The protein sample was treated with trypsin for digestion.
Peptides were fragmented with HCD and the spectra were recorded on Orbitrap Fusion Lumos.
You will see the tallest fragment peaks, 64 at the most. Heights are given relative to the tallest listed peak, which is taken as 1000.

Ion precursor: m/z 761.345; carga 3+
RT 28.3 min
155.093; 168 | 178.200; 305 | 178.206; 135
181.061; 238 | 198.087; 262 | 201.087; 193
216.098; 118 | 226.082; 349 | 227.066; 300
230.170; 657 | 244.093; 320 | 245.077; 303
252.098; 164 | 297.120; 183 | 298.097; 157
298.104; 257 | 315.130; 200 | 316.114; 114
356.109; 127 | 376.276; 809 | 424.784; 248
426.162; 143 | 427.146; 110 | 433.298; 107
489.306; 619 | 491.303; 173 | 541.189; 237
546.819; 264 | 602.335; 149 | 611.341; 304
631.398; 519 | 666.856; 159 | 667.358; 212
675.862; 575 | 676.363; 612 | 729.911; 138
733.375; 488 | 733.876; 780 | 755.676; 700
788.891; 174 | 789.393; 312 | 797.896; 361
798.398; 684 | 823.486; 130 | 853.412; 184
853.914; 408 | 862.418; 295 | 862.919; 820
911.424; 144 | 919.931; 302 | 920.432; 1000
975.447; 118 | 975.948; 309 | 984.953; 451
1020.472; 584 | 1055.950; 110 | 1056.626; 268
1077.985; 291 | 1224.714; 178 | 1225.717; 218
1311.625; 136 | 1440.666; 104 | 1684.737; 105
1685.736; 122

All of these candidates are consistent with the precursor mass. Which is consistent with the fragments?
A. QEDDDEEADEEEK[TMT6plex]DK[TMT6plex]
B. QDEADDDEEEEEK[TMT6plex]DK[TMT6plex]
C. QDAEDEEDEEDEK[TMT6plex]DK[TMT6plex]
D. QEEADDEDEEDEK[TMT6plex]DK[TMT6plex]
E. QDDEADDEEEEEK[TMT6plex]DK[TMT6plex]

The answer is C. Matched b and y ions: 5 for A, 7 for B, 13 for C, 9 for D and 6 for E.

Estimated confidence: 99%
Fragment ions: [(201.087, "int. AE"), (216.098, "a2"), (226.082, "b2-H2O"), (227.066, "b2-NH3"), (230.170, "cleaved tag"), (244.093, "b2"), (245.077, "int. ED"), (297.120, "b3-H2O"), (298.104, "b3-NH3"), (315.130, "b3"), (316.114, "int. DAE"), (376.276, "y1"), (424.784, "y3(2+)"), (426.162, "b4-H2O"), (427.146, "b4-NH3"), (489.306, "y4(2+)"), (491.303, "y2"), (541.189, "b5-H2O"), (546.819, "y5(2+)"), (602.335, "y6-H2O(2+)"), (611.341, "y6(2+)"), (666.856, "y7-H2O(2+)"), (667.358, "y7-H2O(2+) 13C"), (675.862, "y7(2+)"), (676.363, "y7(2+) 13C"), (733.375, "y8(2+)"), (733.876, "y8(2+) 13C"), (755.676, "parent-NH3(3+)"), (788.891, "y9-H2O(2+)"), (789.393, "y9-H2O(2+) 13C"), (797.896, "y9(2+)"), (798.398, "y9(2+) 13C"), (853.412, "y10-H2O(2+)"), (862.418, "y10(2+)"), (911.424, "y11-NH3(2+)"), (919.931, "y11(2+)"), (975.447, "y12-H2O(2+)"), (975.948, "y12-NH3(2+)")]